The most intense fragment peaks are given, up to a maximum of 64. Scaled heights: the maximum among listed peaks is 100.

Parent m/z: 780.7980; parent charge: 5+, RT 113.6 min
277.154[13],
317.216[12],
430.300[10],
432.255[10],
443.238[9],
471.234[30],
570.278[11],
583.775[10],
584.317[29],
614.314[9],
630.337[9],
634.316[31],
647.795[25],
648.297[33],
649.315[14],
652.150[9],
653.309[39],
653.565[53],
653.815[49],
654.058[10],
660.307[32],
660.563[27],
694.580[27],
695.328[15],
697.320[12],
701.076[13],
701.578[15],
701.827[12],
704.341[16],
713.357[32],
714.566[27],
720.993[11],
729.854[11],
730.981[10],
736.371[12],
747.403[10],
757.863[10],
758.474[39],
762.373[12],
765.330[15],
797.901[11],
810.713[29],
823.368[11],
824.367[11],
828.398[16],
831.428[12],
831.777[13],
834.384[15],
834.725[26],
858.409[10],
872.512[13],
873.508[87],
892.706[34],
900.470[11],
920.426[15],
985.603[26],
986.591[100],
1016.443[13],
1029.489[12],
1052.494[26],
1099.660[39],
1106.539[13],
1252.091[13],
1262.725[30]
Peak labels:
y3 +GLK	317.216
y4 +L	430.300
y8	758.474
y9 +N(deam)	873.508
y10 +L	986.591
y11 +I	1099.660
y12 +Y	1262.725
y23(3+)	831.777
b4	471.234
b5 +L	584.317
b6 +E	713.357
b11(2+)	647.795
b12(2+) +L	704.341
b21(3+)	810.713
b22(3+) +A	834.384
b12-H2O(2+)	695.328
a4	443.238
b11(2+)+i	648.297
b22(3+)+i	834.725
Suggested sequence: SFVHLEPMSHELPC(pam)GHTQTVQAHYILN(deam)GGTLLGLK, 0.90
Mods: propionamide on C14 and deamidation on N27 | Chemical formula: C174H271N47O51S2 | Theoretical neutral mass: 3898.9499 Da | Precursor error: +1.0 ppm | Cleavages seen: 14 of 34 | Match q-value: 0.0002 | Protein match: Alpha-2-macroglobulin (A2M, P01023) | Residues: 457-491 | Protein's organism: Homo sapiens

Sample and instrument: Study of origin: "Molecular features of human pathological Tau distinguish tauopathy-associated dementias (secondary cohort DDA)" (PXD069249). Species of origin: Homo sapiens. Pathological Tau was isolated from post-mortem brain tissue of people with different tauopathies to find disease-specific molecular features. This subset compares progressive supranuclear palsy, corticobasal degeneration and Pick's disease in one brain region (Brodmann area 39). Sample details: material: brain tissue, Brodmann area 39; extract: sarkosyl-insoluble fraction; clinical group: progressive supranuclear palsy. The protein sample was treated with trypsin for digestion. MS instrument: Q Exactive HF | fragmentation: HCD.